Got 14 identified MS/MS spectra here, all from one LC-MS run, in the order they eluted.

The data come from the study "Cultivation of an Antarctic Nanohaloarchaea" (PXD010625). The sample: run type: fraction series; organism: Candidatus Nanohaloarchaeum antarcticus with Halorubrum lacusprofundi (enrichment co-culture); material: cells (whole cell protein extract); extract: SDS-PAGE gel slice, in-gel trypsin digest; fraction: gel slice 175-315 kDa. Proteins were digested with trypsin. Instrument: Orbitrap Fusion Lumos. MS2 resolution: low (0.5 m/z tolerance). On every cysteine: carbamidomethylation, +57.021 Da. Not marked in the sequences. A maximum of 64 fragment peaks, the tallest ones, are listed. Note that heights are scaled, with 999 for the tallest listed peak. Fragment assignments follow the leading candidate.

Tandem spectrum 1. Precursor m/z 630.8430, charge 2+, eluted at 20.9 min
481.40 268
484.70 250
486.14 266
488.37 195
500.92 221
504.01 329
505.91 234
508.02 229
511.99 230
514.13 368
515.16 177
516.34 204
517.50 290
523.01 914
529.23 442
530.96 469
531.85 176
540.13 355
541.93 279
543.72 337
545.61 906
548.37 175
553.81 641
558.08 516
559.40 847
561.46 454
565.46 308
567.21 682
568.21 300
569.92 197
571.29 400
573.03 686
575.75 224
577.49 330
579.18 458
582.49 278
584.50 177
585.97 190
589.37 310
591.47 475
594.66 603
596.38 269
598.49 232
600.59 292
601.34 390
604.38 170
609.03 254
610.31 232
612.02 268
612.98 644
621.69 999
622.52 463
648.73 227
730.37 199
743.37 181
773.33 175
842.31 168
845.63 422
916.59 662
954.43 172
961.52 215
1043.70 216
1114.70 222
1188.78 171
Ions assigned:
  488.37 y(5)+
  601.34 y(6)+ +L
  730.37 y(7)+ +E
  845.63 y(8)+ +D
  916.59 y(9)+ +A
  523.01 y(10)++ +K
  773.33 b(7)+
  1043.70 b(10)+ +KAA
  1114.70 b(11)+ +A
  954.43 b(9)-H2O+
  621.69 precursor-H2O++
Top hit: TDKADELKAAAK, firm, 99%
Modified residues: none | Bonds covered: 8 of 11 | Residues the ladder does not order: T1-D2, K8-A10

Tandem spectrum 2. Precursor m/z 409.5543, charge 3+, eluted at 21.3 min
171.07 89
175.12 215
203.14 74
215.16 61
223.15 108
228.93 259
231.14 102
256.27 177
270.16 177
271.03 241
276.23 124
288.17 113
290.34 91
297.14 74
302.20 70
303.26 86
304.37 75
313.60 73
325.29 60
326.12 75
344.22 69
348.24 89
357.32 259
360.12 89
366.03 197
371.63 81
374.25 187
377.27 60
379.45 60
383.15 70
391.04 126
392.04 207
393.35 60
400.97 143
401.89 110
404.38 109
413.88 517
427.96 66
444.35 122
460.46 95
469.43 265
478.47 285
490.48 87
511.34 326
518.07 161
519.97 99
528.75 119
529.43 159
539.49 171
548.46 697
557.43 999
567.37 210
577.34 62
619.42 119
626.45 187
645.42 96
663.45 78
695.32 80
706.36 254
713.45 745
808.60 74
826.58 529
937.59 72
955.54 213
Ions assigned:
  175.12 y(1)+ +R
  303.26 y(2)+ +K
  374.25 y(3)+ +A
  511.34 y(4)+ +H
  256.27 y(4)++
  626.45 y(5)+ +D
  713.45 y(6)+ +S
  826.58 y(7)+ +L
  413.88 y(7)++
  955.54 y(8)+ +E
  478.47 y(8)++
  528.75 y(9)++ +T
  557.43 y(10)++ +G
  171.07 b(2)+ +LG
  937.59 y(8)-H2O+
  469.43 y(8)-H2O++
  519.97 y(9)-H2O++
  548.46 y(10)-H2O++
  383.15 b(4)-H2O+
  357.32 y(6)++ or y(3)-NH3+
Top hit: LGTELSDHAKR, firm, 99%
Modified residues: none | Bonds covered: 10 of 10 | Residues the ladder does not order: none

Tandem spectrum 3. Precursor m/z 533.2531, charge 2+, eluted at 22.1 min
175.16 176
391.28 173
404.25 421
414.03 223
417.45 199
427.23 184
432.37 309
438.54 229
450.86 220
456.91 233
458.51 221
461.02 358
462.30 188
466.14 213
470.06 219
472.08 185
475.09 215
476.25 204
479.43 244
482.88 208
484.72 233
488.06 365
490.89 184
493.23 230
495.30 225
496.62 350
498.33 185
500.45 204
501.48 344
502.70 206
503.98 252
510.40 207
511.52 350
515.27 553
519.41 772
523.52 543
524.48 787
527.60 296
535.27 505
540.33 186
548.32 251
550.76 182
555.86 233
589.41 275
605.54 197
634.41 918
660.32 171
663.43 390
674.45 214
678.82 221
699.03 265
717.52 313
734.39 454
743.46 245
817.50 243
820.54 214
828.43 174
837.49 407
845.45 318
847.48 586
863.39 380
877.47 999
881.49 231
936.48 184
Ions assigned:
  175.16 y(1)+ +R
  734.39 y(7)+
  847.48 y(8)+ +L
  548.32 b(5)+
  461.02 b(4)+ or y(4)+
  524.48 precursor-H2O++
Top hit: SMLESGSAQR, good, 90%
Modified residues: none | Bonds covered: 4 of 9 | Residues the ladder does not order: S1-M2, E4-S5, G6-Q9

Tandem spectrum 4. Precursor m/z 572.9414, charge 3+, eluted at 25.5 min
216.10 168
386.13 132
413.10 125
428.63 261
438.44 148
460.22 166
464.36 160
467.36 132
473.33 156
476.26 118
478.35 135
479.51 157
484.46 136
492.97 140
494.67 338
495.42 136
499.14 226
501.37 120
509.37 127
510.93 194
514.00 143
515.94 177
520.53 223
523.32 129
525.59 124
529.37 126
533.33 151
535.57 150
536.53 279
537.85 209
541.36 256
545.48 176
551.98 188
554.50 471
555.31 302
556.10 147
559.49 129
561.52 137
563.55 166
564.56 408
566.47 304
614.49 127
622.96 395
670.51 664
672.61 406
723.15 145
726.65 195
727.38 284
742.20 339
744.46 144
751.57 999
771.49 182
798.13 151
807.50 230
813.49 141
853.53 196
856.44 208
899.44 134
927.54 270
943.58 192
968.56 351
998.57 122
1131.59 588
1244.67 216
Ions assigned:
  853.53 y(8)+
  968.56 y(9)+ +D
  1131.59 y(10)+ +Y
  566.47 y(10)++
  1244.67 y(11)+ +L
  622.96 y(11)++
  672.61 y(12)++ +V
  723.15 y(13)++ +T
  751.57 y(14)++ +G
  216.10 b(2)+ +SQ
  473.33 b(5)+ +GTV
  742.20 b(14)++
Top hit: SQGTVLYDGEKMSSSK, firm, 99%
Modified residues: none | Bonds covered: 8 of 15 | Residues the ladder does not order: S1-Q2, G9-S14, S15-K16

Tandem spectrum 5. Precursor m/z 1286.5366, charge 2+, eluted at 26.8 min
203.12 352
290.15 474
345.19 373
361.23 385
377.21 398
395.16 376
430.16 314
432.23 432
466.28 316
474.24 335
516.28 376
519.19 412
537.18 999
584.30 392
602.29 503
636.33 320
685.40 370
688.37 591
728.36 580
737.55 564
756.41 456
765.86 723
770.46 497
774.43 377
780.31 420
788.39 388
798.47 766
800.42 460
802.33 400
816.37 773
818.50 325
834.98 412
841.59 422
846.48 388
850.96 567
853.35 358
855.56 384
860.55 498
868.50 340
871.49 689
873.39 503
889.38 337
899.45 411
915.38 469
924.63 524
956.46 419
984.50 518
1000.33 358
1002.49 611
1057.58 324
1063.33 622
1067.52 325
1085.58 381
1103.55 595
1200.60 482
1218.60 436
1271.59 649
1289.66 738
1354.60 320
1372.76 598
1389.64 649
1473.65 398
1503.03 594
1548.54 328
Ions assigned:
  395.16 y(4)+
  466.28 y(5)+ +A
  537.18 y(6)+ +A
  636.33 y(7)+ +V
  1354.60 y(15)+
  516.28 b(5)+
  688.37 b(7)+ +GD
  816.37 b(9)+ +GA
  873.39 b(10)+ +G
  1002.49 b(11)+ +E
  1103.55 b(12)+ +T
  1218.60 b(13)+ +D
  1289.66 b(14)+ +A
  984.50 b(11)-H2O+
  1271.59 b(14)-H2O+
  1473.65 b(16)-H2O+
Top hit: TLDGEGDGAGETDATTGSTEAVAASDSS, good, 90%
Modified residues: none | Bonds covered: 12 of 27 | Residues the ladder does not order: T1-E5, G6-D7, G8-A9, T15-A21, S25-S28

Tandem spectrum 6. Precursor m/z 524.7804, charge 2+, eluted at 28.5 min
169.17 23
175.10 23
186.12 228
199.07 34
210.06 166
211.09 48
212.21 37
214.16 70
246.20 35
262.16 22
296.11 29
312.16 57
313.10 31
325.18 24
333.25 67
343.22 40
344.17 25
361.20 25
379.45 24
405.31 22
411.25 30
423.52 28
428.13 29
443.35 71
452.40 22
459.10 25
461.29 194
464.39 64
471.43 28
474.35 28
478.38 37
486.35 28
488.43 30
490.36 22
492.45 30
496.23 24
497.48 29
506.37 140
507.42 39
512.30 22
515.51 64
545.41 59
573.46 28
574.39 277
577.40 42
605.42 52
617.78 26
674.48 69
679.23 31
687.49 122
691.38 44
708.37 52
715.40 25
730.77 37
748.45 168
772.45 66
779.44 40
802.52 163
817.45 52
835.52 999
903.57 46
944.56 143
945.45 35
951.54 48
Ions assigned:
  175.10 y(1)+ +R
  246.20 y(2)+ +A
  464.39 y(4)+ +AF
  577.40 y(5)+ +L
  691.38 y(6)+ +N
  748.45 y(7)+ +G
  835.52 y(8)+ +S
  214.16 b(2)+ +NV
  674.48 y(6)-NH3+
  817.45 y(8)-H2O+
  186.12 a(2)+
Top hit: NVSGNLAFAR, firm, 99%
Modified residues: none | Bonds covered: 7 of 9 | Residues the ladder does not order: N1-V2, A7-F8

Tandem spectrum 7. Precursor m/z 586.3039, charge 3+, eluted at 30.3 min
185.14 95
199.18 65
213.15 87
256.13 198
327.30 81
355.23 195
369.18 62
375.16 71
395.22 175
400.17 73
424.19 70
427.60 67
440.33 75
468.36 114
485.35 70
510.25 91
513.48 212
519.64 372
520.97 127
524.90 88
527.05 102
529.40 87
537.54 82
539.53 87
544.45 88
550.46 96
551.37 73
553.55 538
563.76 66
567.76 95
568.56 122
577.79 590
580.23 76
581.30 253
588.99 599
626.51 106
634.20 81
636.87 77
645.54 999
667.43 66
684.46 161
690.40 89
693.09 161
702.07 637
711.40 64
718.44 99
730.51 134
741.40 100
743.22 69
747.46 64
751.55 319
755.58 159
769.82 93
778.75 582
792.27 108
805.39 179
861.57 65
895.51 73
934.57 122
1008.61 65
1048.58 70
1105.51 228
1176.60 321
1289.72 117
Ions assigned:
  395.22 y(3)+ +YGR
  510.25 y(4)+ +D
  581.30 y(5)+ +A
  718.44 y(6)+ +H
  805.39 y(7)+ +S
  1048.58 y(9)+ +NE
  524.90 y(9)++
  1105.51 y(10)+ +G
  553.55 y(10)++
  369.18 y(10)+++
  1289.72 y(12)+ +LA
  645.54 y(12)++
  702.07 y(13)++ +I
  751.55 y(14)++ +V
  256.13 b(3)+ +AAI
  355.23 b(4)+ +V
  468.36 b(5)+ +I
  792.27 b(16)++
  544.45 y(10)-H2O++
  693.09 y(13)-H2O++
  327.30 a(4)+
  440.33 a(5)+
  588.99 b(12)++ or y(11)++
  934.57 b(10)-H2O+ or y(8)+
  1176.60 y(11)+ or b(12)+
Top hit: AAIVILAGNESHADYGR, firm, 99%
Modified residues: none | Bonds covered: 11 of 16 | Residues the ladder does not order: A1-I3, L6-A7, N9-E10, Y15-G16

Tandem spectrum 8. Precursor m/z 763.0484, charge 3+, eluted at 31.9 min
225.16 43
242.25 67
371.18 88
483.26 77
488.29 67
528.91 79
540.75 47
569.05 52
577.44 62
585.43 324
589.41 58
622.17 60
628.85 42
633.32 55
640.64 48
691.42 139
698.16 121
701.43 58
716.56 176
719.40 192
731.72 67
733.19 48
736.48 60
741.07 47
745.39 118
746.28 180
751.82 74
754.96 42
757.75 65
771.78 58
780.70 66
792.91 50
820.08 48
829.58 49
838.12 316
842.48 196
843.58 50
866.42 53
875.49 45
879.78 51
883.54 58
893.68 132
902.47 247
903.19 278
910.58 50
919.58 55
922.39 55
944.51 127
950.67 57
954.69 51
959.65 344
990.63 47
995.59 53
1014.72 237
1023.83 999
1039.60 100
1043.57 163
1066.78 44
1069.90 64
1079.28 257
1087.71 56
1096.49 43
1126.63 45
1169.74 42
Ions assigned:
  959.65 y(8)+
  528.91 y(9)++ +P
  1169.74 y(10)+ +L
  585.43 y(10)++
  716.56 y(12)++ +FD
  838.12 y(14)++ +NE
  902.47 y(15)++ +E
  1023.83 y(17)++ +EL
  1087.71 y(18)++ +Q
  242.25 b(2)+ +LQ
  371.18 b(3)+ +E
  1039.60 y(9)-NH3+
  893.68 y(15)-H2O++
  1014.72 y(17)-H2O++
  225.16 b(2)-NH3+
Top hit: LQELENEFDLPTQNSPTRR, firm, 99%
Modified residues: none | Bonds covered: 9 of 18 | Residues the ladder does not order: N6-E7, F8-D9, T12-R19

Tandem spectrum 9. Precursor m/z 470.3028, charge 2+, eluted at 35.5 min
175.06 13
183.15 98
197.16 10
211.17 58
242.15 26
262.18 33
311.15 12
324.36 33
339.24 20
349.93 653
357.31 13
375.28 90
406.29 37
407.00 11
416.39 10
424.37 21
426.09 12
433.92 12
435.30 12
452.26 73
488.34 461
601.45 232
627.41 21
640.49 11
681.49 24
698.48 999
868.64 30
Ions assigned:
  262.18 y(2)+ +SR
  375.28 y(3)+ +L
  488.34 y(4)+ +L
  601.45 y(5)+ +I
  698.48 y(6)+ +P
  349.93 y(6)++
  406.29 y(7)++ +L
  868.64 y(8)+ +G
  242.15 b(3)+ +AGL
  339.24 b(4)+ +P
  452.26 b(5)+ +I
  681.49 y(6)-NH3+
  424.37 a(5)+
Top hit: AGLPILLSR, firm, 99%
Modified residues: none | Bonds covered: 7 of 8 | Residues the ladder does not order: S8-R9

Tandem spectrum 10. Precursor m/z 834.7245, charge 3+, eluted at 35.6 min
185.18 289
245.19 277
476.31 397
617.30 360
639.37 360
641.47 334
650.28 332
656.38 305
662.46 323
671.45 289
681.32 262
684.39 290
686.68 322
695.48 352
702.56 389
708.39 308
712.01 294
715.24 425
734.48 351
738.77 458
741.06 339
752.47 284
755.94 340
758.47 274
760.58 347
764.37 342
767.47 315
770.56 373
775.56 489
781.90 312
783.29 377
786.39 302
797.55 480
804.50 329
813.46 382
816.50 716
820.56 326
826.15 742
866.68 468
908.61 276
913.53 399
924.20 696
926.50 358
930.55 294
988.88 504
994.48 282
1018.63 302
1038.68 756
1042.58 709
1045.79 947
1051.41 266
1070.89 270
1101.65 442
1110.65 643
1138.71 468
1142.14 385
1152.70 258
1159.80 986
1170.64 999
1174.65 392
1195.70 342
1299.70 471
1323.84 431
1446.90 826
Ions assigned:
  913.53 y(7)+
  1042.58 y(8)+ +E
  1170.64 y(9)+ +K
  1299.70 y(10)+ +E
  650.28 y(10)++
  1446.90 y(11)+ +F
  866.68 y(14)++ +GDI
  924.20 y(15)++ +D
  988.88 y(16)++ +E
  1045.79 y(17)++ +N
  1159.80 y(19)++ +VE
  185.18 b(2)+ +IA
  656.38 b(6)+
  1152.70 y(9)-H2O+
Top hit: IAVENEDGDIFEKEYMETLEK, firm, 99%
Modified residues: none | Bonds covered: 10 of 20 | Residues the ladder does not order: I1-A2, V3-E4, G8-I10, Y15-K21

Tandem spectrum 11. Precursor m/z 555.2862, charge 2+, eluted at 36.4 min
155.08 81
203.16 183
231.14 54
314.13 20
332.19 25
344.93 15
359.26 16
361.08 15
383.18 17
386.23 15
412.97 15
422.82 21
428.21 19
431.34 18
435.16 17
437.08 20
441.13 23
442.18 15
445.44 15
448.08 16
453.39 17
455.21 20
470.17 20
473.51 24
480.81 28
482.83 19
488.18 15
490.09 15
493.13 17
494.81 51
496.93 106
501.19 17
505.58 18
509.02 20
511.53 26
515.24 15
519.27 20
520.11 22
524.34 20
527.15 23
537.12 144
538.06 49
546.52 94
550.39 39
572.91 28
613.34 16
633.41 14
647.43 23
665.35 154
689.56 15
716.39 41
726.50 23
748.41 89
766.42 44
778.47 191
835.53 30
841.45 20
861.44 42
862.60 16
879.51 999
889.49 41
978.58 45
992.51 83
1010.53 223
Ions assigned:
  550.39 y(4)+
  665.35 y(5)+ +D
  778.47 y(6)+ +L
  879.51 y(7)+ +T
  1010.53 y(8)+ +M
  231.14 b(2)+ +VM
  332.19 b(3)+ +T
  716.39 b(6)+ +LDR
  978.58 b(8)+ +FD
  647.43 y(5)-H2O+
  861.44 y(7)-H2O+
  992.51 y(8)-H2O+
  496.93 y(8)-H2O++
  314.13 b(3)-H2O+
  203.16 a(2)+
  835.53 a(7)+
  546.52 precursor-H2O++
  862.60 y(7)-H2O+ M+1
Top hit: VMTLDRFDL, firm, 99%
Modified residues: none | Bonds covered: 7 of 8 | Residues the ladder does not order: F7-D8

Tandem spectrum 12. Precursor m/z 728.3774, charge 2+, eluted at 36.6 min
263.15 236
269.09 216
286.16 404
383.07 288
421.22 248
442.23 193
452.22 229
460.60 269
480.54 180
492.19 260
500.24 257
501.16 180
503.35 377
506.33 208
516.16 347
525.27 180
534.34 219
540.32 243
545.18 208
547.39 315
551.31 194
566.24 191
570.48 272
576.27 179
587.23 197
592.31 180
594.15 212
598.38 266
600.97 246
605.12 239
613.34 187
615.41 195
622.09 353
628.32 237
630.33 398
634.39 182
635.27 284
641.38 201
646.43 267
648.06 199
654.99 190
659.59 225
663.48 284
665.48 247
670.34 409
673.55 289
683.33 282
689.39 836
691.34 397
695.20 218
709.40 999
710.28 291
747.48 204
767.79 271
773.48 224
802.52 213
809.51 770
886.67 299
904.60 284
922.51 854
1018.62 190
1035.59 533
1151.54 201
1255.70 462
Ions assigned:
  809.51 y(7)+
  922.51 y(8)+ +I
  1035.59 y(9)+ +I
  1255.70 y(11)+ +GY
  421.22 b(4)+
  534.34 b(5)+ +I
  286.16 y(2)-H2O+
  1018.62 y(9)-NH3+
  506.33 a(5)+
Top hit: SIGYIIGEYVGER, good, 90%
Modified residues: none | Bonds covered: 4 of 12 | Residues the ladder does not order: S1-I2, G3-Y4, G7-R13

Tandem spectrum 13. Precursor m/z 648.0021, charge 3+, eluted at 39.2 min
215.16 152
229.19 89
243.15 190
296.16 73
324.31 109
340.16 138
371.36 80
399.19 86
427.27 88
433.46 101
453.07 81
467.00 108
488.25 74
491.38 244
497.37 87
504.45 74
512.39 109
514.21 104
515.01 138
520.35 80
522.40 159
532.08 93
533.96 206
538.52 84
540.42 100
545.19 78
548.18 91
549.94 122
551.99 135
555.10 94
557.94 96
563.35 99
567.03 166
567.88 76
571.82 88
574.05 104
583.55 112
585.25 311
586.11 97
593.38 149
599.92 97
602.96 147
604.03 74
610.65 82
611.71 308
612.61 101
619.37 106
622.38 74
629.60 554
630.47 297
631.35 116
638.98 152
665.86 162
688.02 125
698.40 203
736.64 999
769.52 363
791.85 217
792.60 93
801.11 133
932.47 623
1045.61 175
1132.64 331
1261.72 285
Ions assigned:
  399.19 y(3)+ +HSR
  514.21 y(4)+ +D
  585.25 y(5)+ +A
  698.40 y(6)+ +I
  769.52 y(7)+ +A
  932.47 y(8)+ +Y
  467.00 y(8)++
  1045.61 y(9)+ +I
  1132.64 y(10)+ +S
  567.03 y(10)++
  1261.72 y(11)+ +E
  688.02 y(12)++ +L
  736.64 y(13)++ +P
  801.11 y(14)++ +E
  243.15 b(2)+ +EL
  557.94 y(10)-H2O++
  622.38 y(11)-H2O++
  324.31 b(3)-H2O+
  215.16 a(2)+
  586.11 y(5)+ M+1
Top hit: ELVEPLESIYAIADHSR, firm, 99%
Modified residues: none | Bonds covered: 13 of 16 | Residues the ladder does not order: E1-L2, H15-R17

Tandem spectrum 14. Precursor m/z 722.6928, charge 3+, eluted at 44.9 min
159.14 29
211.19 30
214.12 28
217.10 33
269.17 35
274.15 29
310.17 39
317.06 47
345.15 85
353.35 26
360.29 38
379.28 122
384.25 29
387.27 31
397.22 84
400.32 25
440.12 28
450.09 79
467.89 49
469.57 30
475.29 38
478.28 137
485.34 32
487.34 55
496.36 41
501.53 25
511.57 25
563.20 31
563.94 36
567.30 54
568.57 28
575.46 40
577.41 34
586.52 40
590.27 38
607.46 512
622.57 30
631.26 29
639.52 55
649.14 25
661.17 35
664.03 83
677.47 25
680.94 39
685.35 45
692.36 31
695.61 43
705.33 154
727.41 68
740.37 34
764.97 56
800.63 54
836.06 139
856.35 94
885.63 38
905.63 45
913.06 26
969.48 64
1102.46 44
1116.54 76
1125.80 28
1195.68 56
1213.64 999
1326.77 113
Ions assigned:
  360.29 y(3)+ +ANR
  475.29 y(4)+ +D
  590.27 y(5)+ +D
  727.41 y(6)+ +H
  856.35 y(7)+ +E
  969.48 y(8)+ +L
  485.34 y(8)++
  1116.54 y(9)+ +F
  1213.64 y(10)+ +P
  607.46 y(10)++
  1326.77 y(11)+ +I
  664.03 y(11)++
  764.97 y(13)++ +AM
  800.63 y(14)++ +A
  836.06 y(15)++ +A
  885.63 y(16)++ +V
  211.19 b(2)+ +(-17.03)-QV
  310.17 b(3)+ +V
  397.22 b(4)+ +S
  496.36 b(5)+ +V
  567.30 b(6)+ +A
  379.28 b(4)-H2O+
  478.28 b(5)-H2O+
  692.36 b(8)-NH3+
Top hit: (-17.03)-QVVSVAAAMIPFLEHDDANR, firm, 99%
Modified residues: cyclisation to pyroglutamate on the N-terminus | Bonds covered: 15 of 19 | Residues the ladder does not order: Q1-V2, A8-M9, A18-R20